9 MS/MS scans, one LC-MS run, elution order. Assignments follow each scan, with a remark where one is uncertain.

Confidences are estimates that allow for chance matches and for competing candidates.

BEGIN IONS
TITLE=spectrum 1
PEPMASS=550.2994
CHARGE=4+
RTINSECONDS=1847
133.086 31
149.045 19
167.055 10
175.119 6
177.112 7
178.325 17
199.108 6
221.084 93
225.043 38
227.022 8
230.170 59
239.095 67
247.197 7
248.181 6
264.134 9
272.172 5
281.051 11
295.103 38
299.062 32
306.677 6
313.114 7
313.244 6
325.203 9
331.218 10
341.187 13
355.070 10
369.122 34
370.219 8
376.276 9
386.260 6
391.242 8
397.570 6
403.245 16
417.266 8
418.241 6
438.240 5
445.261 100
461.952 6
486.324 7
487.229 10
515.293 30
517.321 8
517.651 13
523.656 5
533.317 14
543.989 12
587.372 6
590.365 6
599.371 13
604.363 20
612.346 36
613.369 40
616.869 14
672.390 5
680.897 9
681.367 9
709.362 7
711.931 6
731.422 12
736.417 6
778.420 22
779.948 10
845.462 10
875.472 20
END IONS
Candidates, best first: {"[TMT6plex]-TNPPTQK[TMT6plex]PPS[Phospho]PPVSGR": "99%"}
Mods: a TMT 6/10/11-plex tag on the N-terminus, a TMT 6/10/11-plex tag on K7 and phosphorylation on S10 | Calculated monoisotopic mass: 2197.1662 Da | Share of listed intensity explained: 41% | Residues whose order the peaks leave open: P3-K7, P8-S10, V13-G15
Peak assignments: 175.119 y_1 | 230.170 cleaved tag | 306.677 y_6(2+) | 331.218 b_1 | 341.187 y_7-98(2+) | 417.266 a_2 | 418.241 y_4 | 438.240 y_9-98(2+) | 445.261 b_2 | 487.229 y_9(2+) | 515.293 y_5 | 587.372 internal TQK[TMT6plex] | 604.363 b_7-18(2+) | 612.346 y_6 | 613.369 b_7(2+) | 616.869 y_10-98(2+) | 680.897 y_11-98(2+) | 681.367 y_7-98 | 731.422 y_12-98(2+) | 778.420 y_8-98 | 779.948 y_13-98(2+) | 875.472 y_9-98

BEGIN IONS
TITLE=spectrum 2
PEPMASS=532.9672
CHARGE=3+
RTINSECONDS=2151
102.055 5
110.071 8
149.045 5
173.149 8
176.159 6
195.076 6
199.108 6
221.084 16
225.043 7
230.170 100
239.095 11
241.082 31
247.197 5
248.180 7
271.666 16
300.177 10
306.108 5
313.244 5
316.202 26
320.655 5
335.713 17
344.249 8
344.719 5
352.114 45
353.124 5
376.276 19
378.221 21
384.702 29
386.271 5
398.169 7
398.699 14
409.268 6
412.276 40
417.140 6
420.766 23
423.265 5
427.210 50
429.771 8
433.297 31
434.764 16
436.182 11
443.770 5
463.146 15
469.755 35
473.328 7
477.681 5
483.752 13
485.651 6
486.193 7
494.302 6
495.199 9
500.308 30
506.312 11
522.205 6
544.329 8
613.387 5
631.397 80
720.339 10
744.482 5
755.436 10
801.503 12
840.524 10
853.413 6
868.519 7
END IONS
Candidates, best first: {"[TMT6plex]-RSS[Phospho]GVGLPTGK[TMT6plex]": "65%", "[TMT6plex]-RS[Phospho]SGVGLPTGK[TMT6plex]": "35%"}
Protein: Diacylglycerol kinase (Dgkz, A2AHK0)
Peak assignments (best match): 230.170 cleaved tag | 271.666 b_3-98(2+) | 300.177 b_4-98(2+) | 316.202 y_4(2+) | 320.655 b_3(2+) | 376.276 y_1 | 378.221 b_6-98(2+) | 386.271 b_1 | 398.699 b_5(2+) | 427.210 b_6(2+) | 433.297 y_2 | 434.764 b_7-98(2+) | 483.752 b_7(2+) | 500.308 prec-98(3+) | 613.387 y_4-18 | 631.397 y_4 | 744.482 y_5 | 755.436 b_6-98 | 801.503 y_6 | 853.413 b_6 | 868.519 b_7-98

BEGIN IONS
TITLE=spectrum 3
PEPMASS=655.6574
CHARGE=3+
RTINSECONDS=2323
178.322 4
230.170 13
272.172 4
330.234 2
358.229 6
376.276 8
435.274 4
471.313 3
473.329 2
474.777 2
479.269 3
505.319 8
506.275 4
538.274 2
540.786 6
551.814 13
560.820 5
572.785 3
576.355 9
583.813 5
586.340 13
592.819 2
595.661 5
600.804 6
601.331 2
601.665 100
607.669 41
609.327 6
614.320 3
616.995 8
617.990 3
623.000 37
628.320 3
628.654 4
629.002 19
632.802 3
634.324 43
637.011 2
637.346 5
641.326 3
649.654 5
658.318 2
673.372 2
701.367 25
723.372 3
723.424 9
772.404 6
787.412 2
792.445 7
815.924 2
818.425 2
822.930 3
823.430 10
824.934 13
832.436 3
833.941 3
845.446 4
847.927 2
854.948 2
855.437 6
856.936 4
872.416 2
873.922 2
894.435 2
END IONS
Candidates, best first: {"[TMT6plex]-QIDDAM[Oxidation]RS[Phospho]FAEK[TMT6plex]": "99%"}
Mods: a TMT 6/10/11-plex tag on the N-terminus, oxidation on M6, phosphorylation on S8 and a TMT 6/10/11-plex tag on K12 | Calculated monoisotopic mass: 1963.9480 Da | Share of listed intensity explained: 43% | Protein: AMP deaminase 1 (Ampd1, Q3V1D3) | Residues whose order the peaks leave open: M6-R7
Peak assignments: 230.170 cleaved tag | 330.234 a_1 | 358.229 b_1 | 376.276 y_1 | 471.313 b_2 | 474.777 y_6-98(2+) | 505.319 y_2 | 538.274 b_7(2+) | 572.785 b_8-98(2+) | 576.355 y_3 | 583.813 y_8-98(2+) | 586.340 b_3 | 600.804 y_8-64(2+) | 623.000 prec-98(3+) | 632.802 y_8(2+) | 634.324 prec-64(3+) | 641.326 y_9-98(2+) | 649.654 prec-18(3+) | 673.372 a_4 | 701.367 b_4 | 723.424 y_4 | 772.404 b_5 | 792.445 y_5-98 | 855.437 b_6-64 | 872.416 y_5-18

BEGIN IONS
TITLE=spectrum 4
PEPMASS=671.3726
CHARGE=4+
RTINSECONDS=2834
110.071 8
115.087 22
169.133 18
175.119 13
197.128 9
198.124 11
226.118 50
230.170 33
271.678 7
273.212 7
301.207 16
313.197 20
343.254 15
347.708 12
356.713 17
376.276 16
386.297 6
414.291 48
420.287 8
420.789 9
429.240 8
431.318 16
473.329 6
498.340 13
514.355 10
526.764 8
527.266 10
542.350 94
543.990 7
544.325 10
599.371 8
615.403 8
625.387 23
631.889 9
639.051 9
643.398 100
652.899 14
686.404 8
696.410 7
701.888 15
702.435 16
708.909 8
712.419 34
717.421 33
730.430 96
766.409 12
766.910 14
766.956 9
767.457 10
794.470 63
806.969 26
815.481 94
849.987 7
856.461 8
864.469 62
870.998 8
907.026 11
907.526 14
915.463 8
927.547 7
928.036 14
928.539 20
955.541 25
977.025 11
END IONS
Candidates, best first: {"[TMT6plex]-ALQTSPQPVEGTGLPRRS[Phospho]PLIR": "85%", "[TMT6plex]-ALQTSPQPVEGT[Phospho]GLPRRSPLIR": "15%"}
Mods: a TMT 6/10/11-plex tag on the N-terminus and phosphorylation on S18 | Calculated monoisotopic mass: 2681.4581 Da | Share of listed intensity explained: 71% | Protein: Inositol hexakisphosphate and diphosphoinositol-pentakisphosphate kinase 1 (Ppip5k1, A2ARP1) | Residues whose order the peaks leave open: P6-Q7, P8-V9, G11-S18, P19-I21
Peak assignments (best match): 169.133 internal PV-28 | 175.119 y_1 | 197.128 internal PV | 198.124 internal PQ-28 | 226.118 internal PQ | 230.170 cleaved tag | 273.212 a_1 | 301.207 b_1 | 386.297 a_2 | 414.291 b_2 | 498.340 y_4 | 514.355 a_3 | 542.350 b_3 | 615.403 a_4 | 625.387 b_4-18 | 643.398 b_4 | 652.899 y_12-98(2+) | 701.888 y_12(2+) | 702.435 a_5 | 712.419 b_5-18 | 717.421 y_13-98(2+) | 730.430 b_5 | 766.409 y_13(2+) | 766.910 y_13(2+) M+1 | 766.956 y_14-98(2+) | 767.457 y_14-98(2+) M+1 | 815.481 y_15-98(2+) | 864.469 y_15(2+) | 927.547 a_7 | 928.036 y_17-98(2+) | 928.539 y_17-98(2+) M+1 | 955.541 b_7 | 977.025 y_17(2+)

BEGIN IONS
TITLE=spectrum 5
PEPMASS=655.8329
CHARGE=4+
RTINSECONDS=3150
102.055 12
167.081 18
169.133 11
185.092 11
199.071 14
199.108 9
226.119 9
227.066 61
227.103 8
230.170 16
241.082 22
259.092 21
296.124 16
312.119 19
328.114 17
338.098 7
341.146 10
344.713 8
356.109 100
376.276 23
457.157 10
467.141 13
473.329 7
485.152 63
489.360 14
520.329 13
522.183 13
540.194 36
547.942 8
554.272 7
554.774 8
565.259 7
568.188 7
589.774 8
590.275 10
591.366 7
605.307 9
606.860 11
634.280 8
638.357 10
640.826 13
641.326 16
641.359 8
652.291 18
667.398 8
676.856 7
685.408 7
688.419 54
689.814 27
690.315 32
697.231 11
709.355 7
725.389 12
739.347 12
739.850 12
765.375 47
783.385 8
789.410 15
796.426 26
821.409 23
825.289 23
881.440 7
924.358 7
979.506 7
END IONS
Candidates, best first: {"[TMT6plex]-S[Phospho]VSSIPVPQDIM[Oxidation]DTHPASGK[TMT6plex]": "50%", "[TMT6plex]-SVS[Phospho]SIPVPQDIM[Oxidation]DTHPASGK[TMT6plex]": "40%"}
Protein: Autophagy-related protein 16-1 (Atg16l1, Q8C0J2)
Peak assignments (best match): 230.170 cleaved tag | 341.146 internal PQD | 344.713 y_5(2+) | 376.276 y_1 | 520.329 y_3 | 547.942 y_13(3+) | 565.259 b_3-18 | 591.366 y_4 | 652.291 b_4-18 | 685.408 b_5-98 | 688.419 y_5 | 765.375 b_5-18 | 783.385 b_5 | 789.410 y_13-64(2+) | 821.409 y_13(2+) | 979.506 b_7

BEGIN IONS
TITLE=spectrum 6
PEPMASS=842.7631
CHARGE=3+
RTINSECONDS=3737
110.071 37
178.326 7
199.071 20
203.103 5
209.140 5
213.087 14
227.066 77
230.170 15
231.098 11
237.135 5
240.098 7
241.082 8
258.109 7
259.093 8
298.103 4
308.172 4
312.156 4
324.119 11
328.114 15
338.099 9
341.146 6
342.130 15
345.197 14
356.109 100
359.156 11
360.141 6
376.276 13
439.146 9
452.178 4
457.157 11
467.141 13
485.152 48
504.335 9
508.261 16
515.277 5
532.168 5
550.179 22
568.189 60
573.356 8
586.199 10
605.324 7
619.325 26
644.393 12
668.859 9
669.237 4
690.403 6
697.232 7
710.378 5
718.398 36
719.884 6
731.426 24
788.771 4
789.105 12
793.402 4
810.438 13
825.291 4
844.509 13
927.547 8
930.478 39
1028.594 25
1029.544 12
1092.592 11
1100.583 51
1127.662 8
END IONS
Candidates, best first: {"[TMT6plex]-DYPLPDVAHVTM[Oxidation]LSAS[Phospho]QK[TMT6plex]": "95%"}
Mods: a TMT 6/10/11-plex tag on the N-terminus, oxidation on M12, phosphorylation on S16 and a TMT 6/10/11-plex tag on K18 | Calculated monoisotopic mass: 2525.2643 Da | Share of listed intensity explained: 36% | Protein: Cytochrome c oxidase subunit 4 isoform 1, mitochondrial (Cox4i1, P19783) | Residues whose order the peaks leave open: P3-L4, P5-D6, T11-S16
Peak assignments: 110.071 immonium H | 230.170 cleaved tag | 308.172 internal VAH | 312.156 internal PDV | 345.197 b_1 | 376.276 y_1 | 504.335 y_2 | 508.261 b_2 | 573.356 y_3-98 | 619.325 b_9(2+) | 644.393 y_4-98 | 668.859 b_10(2+) | 690.403 a_4 | 710.378 b_11-18(2+) | 718.398 b_4 | 731.426 y_5-98 | 844.509 y_6-98 | 930.478 b_6 | 1029.544 b_7 | 1092.592 y_8-98 | 1100.583 b_8

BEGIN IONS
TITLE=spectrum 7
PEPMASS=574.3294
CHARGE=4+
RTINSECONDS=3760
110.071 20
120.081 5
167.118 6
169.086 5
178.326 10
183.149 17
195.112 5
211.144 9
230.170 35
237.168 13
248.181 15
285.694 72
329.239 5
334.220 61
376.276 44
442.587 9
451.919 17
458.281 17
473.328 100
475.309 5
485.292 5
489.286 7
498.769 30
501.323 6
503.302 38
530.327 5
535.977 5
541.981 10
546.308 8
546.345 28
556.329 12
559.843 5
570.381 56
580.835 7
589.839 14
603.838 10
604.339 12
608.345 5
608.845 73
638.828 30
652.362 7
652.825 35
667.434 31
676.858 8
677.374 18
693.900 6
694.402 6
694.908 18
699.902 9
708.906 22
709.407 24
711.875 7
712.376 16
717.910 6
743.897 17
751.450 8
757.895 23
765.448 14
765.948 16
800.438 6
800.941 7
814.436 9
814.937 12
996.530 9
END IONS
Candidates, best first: {"[TMT6plex]-LDERPSS[Phospho]PIPLLPPPK[TMT6plex]": "80%", "[TMT6plex]-LDERPS[Phospho]SPIPLLPPPK[TMT6plex]": "20%"}
Peak assignments (best match): 167.118 internal PP-28 | 183.149 internal PI-28 | 195.112 internal PP | 211.144 internal PI | 230.170 cleaved tag | 237.168 y_2(2+) | 285.694 y_3(2+) | 334.220 y_4(2+) | 376.276 y_1 | 458.281 b_2 | 473.328 y_2 | 498.769 b_7-98(2+) | 570.381 y_3 | 603.838 b_9-98(2+) | 604.339 b_9-98(2+) M+1 | 652.362 b_10-98(2+) | 652.825 b_9(2+) | 667.434 y_4 | 708.906 b_11-98(2+) | 709.407 b_11-98(2+) M+1 | 757.895 b_11(2+) | 765.448 b_12-98(2+) | 765.948 b_12-98(2+) M+1 | 814.436 b_12(2+) | 814.937 b_12(2+) M+1 | 996.530 b_7-98

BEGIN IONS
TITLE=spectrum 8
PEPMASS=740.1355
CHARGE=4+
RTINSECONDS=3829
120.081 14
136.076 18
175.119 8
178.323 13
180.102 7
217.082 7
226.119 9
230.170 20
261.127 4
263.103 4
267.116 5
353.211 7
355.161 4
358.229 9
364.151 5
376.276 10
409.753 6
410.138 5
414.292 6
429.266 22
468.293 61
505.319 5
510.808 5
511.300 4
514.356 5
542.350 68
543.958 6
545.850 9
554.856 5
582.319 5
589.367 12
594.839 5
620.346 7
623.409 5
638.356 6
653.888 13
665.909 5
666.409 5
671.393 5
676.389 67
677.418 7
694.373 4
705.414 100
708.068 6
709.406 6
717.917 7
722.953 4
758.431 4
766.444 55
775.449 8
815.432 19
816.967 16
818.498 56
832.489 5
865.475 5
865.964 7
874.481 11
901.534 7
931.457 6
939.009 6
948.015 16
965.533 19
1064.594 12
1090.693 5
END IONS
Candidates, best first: {"[TMT6plex]-QALYLM[Oxidation]FDTPQESPVK[TMT6plex]S[Phospho]PPVR": "95%"}
Mods: a TMT 6/10/11-plex tag on the N-terminus, oxidation on M6, a TMT 6/10/11-plex tag on K16 and phosphorylation on S17 | Calculated monoisotopic mass: 2956.5175 Da | Share of listed intensity explained: 73% | Protein: Transforming acidic coiled-coil-containing protein 2 (Tacc2, Q9JJG0) | Residues whose order the peaks leave open: F7-D8, P10-E12, P14-S17, P18-V20
Peak assignments: 120.081 immonium F | 136.076 immonium Y | 175.119 y_1 | 217.082 internal DT | 226.119 internal PQ | 230.170 cleaved tag | 261.127 internal LM[Oxidation] | 263.103 internal FD | 355.161 internal PQE | 358.229 b_1 | 364.151 internal FDT | 410.138 internal M[Oxidation]FD | 429.266 b_2 | 468.293 y_4 | 514.356 a_3 | 542.350 b_3 | 543.958 y_12(3+) | 545.850 y_8-98(2+) | 589.367 y_9-98(2+) | 594.839 y_8(2+) | 638.356 y_9(2+) | 653.888 y_10-98(2+) | 677.418 a_4 | 705.414 b_4 | 717.917 y_11-98(2+) | 766.444 y_12-98(2+) | 815.432 y_12(2+) | 816.967 y_13-98(2+) | 818.498 b_5 | 865.964 y_13(2+) | 874.481 y_14-98(2+) | 901.534 b_6-64 | 948.015 y_15-98(2+) | 965.533 b_6 | 1090.693 y_8-98

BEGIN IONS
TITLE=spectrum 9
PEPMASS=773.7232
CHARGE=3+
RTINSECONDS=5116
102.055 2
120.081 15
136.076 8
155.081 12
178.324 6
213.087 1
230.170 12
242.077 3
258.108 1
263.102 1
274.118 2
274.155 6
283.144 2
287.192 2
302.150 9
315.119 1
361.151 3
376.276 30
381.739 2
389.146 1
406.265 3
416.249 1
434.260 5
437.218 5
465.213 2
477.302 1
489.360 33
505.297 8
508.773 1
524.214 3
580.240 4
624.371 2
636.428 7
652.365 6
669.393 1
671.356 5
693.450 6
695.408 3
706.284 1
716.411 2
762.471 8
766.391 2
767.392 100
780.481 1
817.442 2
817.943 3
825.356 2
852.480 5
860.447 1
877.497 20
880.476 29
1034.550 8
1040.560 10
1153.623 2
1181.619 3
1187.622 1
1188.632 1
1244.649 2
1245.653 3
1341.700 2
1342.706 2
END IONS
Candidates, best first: {"[TMT6plex]-GFAFDIPGFYDS[Phospho]GFLK[TMT6plex]": "99%"}
Mods: a TMT 6/10/11-plex tag on the N-terminus, phosphorylation on S12 and a TMT 6/10/11-plex tag on K16 | Calculated monoisotopic mass: 2318.1430 Da | Share of listed intensity explained: 87% | Protein: Ribosyldihydronicotinamide dehydrogenase [quinone] (Nqo2, Q9JI75) | Residues whose order the peaks leave open: P7-G8, Y10-D11
Peak assignments: 120.081 immonium F | 136.076 immonium Y | 155.081 internal PG | 230.170 cleaved tag | 263.102 internal FD | 287.192 b_1 | 302.150 internal PGF | 376.276 y_1 | 381.739 y_5-98(2+) | 406.265 a_2 | 416.249 b_2-18 | 434.260 b_2 | 465.213 internal PGFY | 477.302 a_3 | 489.360 y_2 | 505.297 b_3 | 580.240 internal PGFYD | 624.371 a_4 | 636.428 y_3 | 652.365 b_4 | 671.356 y_10-98(2+) | 693.450 y_4 | 762.471 y_5-98 | 767.392 b_5 | 852.480 a_6 | 860.447 y_5 | 877.497 y_6-98 | 880.476 b_6 | 1034.550 b_8 | 1040.560 y_7-98 | 1153.623 a_9 | 1181.619 b_9 | 1187.622 y_8-98 | 1188.632 y_8-98 M+1 | 1244.649 y_9-98 | 1245.653 y_9-98 M+1 | 1341.700 y_10-98 | 1342.706 y_10-98 M+1

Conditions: Organism: Mus musculus. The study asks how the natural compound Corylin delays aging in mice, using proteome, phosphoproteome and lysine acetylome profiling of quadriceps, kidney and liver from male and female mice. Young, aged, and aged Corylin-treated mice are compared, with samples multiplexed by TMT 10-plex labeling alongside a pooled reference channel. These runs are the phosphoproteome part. Experimental condition: strain: C57BL/6J; material: quadriceps muscle; extract: TiO2 phosphopeptide enrichment (acetyl-lysine flow-through); sex: male; mixed groups: young, aged, aged + Corylin, pooled reference. The peptides result from digestion with trypsin. The mass spectrometer used for acquisition was Orbitrap Fusion Lumos.